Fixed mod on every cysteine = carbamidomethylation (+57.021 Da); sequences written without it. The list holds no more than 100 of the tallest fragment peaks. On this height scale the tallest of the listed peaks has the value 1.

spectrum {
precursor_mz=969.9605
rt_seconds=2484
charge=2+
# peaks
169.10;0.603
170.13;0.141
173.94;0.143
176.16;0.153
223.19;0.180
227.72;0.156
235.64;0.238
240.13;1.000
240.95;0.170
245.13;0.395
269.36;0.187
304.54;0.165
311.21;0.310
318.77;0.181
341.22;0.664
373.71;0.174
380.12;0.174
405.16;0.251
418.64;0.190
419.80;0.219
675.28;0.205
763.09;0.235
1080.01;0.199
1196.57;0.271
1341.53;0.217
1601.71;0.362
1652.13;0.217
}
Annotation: {"341.22": "y3 +PPK", "1196.57": "y10", "169.10": "b2 +AP", "240.13": "b3 +A", "405.16": "internal PFC"}
Call: APAVPFCPFMSETYPPK
ID confidence: 0.90
Not ruled out: none in contention
Chemical formula: C91H131N19O24S2
Mass error: +0.4 ppm
Explained intensity: 38%
Observed mass: 1937.906 Da

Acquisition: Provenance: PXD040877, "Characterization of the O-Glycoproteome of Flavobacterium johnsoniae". Sample species: Flavobacterium johnsoniae UW101. The sample: strain: UW101; extract: SDS-PAGE gel bands, trypsin digest. Proteins were subjected to digestion with trypsin. Instrument: Orbitrap Fusion Lumos.